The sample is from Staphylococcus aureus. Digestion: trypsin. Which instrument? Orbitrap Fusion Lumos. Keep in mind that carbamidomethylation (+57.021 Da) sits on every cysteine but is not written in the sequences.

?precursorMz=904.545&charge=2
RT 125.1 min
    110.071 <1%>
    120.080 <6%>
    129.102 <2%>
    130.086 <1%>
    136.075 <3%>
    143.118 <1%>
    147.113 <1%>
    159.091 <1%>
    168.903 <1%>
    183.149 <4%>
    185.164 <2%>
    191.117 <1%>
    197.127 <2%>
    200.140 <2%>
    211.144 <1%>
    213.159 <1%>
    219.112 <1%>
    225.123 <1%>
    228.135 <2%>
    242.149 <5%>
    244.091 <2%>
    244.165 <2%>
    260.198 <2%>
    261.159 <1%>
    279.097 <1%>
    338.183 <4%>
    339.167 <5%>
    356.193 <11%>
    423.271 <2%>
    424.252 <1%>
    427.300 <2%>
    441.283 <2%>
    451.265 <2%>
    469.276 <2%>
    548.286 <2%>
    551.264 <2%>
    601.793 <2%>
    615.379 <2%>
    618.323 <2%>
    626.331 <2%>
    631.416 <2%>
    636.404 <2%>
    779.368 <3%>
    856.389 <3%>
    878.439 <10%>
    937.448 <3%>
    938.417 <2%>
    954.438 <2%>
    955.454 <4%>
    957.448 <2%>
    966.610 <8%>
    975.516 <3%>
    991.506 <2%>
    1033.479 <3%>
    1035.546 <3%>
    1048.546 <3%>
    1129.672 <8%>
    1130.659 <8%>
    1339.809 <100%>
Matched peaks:
m/z 966.610: y10
m/z 1129.672: y11 +Y
m/z 1339.809: y13 +PI
m/z 242.149: b2 +QL
m/z 356.193: b3 +N
m/z 469.276: b4 +I
m/z 441.283: y4-NH3
m/z 225.123: b2-NH3
m/z 338.183: b3-H2O
m/z 339.167: b3-NH3
m/z 451.265: b4-H2O
m/z 183.149: internal IP-CO
m/z 200.140: internal LN-CO
m/z 211.144: internal IP
m/z 228.135: internal LN
m/z 136.075: imm Y
Candidate peptides:
1. QLNIPIYGGPLALGLIR - 0.90
PTMs: none
Molecular formula: C85H142N22O21
Monoisotopic mass: 1807.0720 Da
Explained intensity: 61%
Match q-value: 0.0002
Taxon: Staphylococcus aureus
Neutral mass: 1807.075 Da